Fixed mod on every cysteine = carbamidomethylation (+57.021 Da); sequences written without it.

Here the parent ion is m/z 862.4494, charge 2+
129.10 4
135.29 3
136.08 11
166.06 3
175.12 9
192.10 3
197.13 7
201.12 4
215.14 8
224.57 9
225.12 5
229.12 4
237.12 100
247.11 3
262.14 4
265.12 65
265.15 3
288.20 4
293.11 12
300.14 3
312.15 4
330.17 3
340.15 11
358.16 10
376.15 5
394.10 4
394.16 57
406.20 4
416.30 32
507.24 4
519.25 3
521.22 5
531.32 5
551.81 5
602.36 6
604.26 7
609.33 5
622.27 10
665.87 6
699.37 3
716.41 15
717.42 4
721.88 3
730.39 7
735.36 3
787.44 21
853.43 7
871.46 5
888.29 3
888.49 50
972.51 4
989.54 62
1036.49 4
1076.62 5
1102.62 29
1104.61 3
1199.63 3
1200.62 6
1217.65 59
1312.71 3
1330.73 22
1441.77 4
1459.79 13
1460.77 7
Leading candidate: TYEIDLTTANADKLR - 99%
Modifications: none
Error: +3.1 ppm
Share of listed intensity explained: 91%
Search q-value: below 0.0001
Precursor neutral mass: 1722.884 Da
Fragment ions:
129.10 4 ?
135.29 3 ?
136.08 11 imm. Y
166.06 3 ?
175.12 9 y1
192.10 3 ?
197.13 7 internal LT-H2O
201.12 4 internal ID-CO
215.14 8 internal LT
224.57 9 ?
225.12 5 ?
229.12 4 internal ID
237.12 100 a2
247.11 3 b2-H2O
262.14 4 ?
265.12 65 b2
265.15 3 ?
288.20 4 y2
293.11 12 internal YE
300.14 3 ?
312.15 4 internal DLT-H2O
330.17 3 internal DLT
340.15 11 internal EID-H2O
358.16 10 internal EID
376.15 5 b3-H2O
394.10 4 ?
394.16 57 b3
406.20 4 internal YEI
416.30 32 y3
507.24 4 b4
519.25 3 ?
521.22 5 internal YEID
531.32 5 y4
551.81 5 y10 2+
602.36 6 y5
604.26 7 b5-H2O
609.33 5 y11 2+
622.27 10 b5
665.87 6 y12 2+
699.37 3 ?
716.41 15 y6
717.42 4 ?
721.88 3 y13-NH3 2+
730.39 7 y13 2+
735.36 3 b6
787.44 21 y7
853.43 7 parent-H2O 2+
871.46 5 y8-NH3
888.29 3 ?
888.49 50 y8
972.51 4 y9-NH3
989.54 62 y9
1036.49 4 ?
1076.62 5 ?
1102.62 29 y10
1104.61 3 ?
1199.63 3 y11-H2O
1200.62 6 y11-NH3
1217.65 59 y11
1312.71 3 y12-H2O
1330.73 22 y12
1441.77 4 y13-H2O
1459.79 13 y13
1460.77 7 ?

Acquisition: Organism: Streptomyces peucetius subsp. caesius. Protein cleavage by trypsin. Tandem mass spectra were obtained on Q Exactive HF by means of HCD fragmentation.